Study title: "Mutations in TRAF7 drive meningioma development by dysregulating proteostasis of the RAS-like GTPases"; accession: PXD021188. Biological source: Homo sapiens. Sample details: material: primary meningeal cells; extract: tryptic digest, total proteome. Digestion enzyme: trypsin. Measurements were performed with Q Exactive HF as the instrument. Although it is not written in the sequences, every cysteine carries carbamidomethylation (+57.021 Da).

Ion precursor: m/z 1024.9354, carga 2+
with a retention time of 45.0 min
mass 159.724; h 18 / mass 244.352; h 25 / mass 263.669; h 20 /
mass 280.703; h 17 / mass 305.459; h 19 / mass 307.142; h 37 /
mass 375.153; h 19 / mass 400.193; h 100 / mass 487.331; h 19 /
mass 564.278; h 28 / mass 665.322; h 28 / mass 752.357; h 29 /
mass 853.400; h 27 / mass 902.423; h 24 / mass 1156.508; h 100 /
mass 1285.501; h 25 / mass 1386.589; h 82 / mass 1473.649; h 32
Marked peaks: 307.142 is y2 +CK, 564.278 is y5 +GSL, 665.322 is y6 +T, 752.357 is y7 +S, 853.400 is y8 +T, 1156.508 is y11 +SSE, 1386.589 is y13 +TE, 1473.649 is y14 +S, 375.153 is b4
Matches:
1) TGTDSNSTESSETSTGSLCK (prob. 0.90)
Modifications: only the fixed ones
Mass error: +3.6 ppm
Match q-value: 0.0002
Species: Homo sapiens
Neutral mass: 2047.856 Da
Residues the ladder does not order: T1-D4, S5-N6, T8-E9, S10-E12, G16-L18, C19-K20